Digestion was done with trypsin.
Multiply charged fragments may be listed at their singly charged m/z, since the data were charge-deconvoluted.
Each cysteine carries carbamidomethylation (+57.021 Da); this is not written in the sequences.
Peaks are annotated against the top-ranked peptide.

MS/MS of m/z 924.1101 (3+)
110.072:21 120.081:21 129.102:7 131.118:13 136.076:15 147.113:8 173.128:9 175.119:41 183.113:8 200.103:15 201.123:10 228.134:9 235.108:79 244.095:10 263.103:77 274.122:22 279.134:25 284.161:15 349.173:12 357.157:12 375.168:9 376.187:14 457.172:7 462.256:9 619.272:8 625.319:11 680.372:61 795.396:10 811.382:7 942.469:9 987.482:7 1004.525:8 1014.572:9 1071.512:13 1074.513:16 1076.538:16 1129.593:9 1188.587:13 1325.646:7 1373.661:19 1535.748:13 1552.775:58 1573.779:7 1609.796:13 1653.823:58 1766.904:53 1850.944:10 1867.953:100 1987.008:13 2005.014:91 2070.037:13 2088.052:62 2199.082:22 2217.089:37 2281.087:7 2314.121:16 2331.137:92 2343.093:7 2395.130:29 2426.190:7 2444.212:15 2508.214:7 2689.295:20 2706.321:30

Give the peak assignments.
ion	m/z
y1+ +R	175.12
y6+	680.37
y7+ +D	795.40
y8+ +F	942.47
y9+ +E	1071.51
y13+	1552.78
y14+ +T	1653.82
y15+ +I	1766.90
y16+ +T	1867.95
y17+ +H	2005.01
y19+ +EM[+15.9949]	2281.09
y20+ +N	2395.13
y21+ +I	2508.21
b2+ +DF	263.10
b3+ +I	376.19
b5+ +NE	619.27
y13-NH3+	1535.75
y17-H2O+	1987.01
y18-CH4SO+	2088.05
y19-CH4SO+	2217.09
y20-CH4SO+	2331.14
y21-CH4SO+	2444.21
a2+	235.11
SI-CO internal	173.13
SI-H2O internal	183.11
SI internal	201.12
IN internal	228.13
NE internal	244.10
imm H	110.07
imm F	120.08
imm Y	136.08

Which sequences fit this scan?
DFINEM[+15.9949]HTITPLRDEFDAYASIR
Confidence: 0.99
Other possibilities: none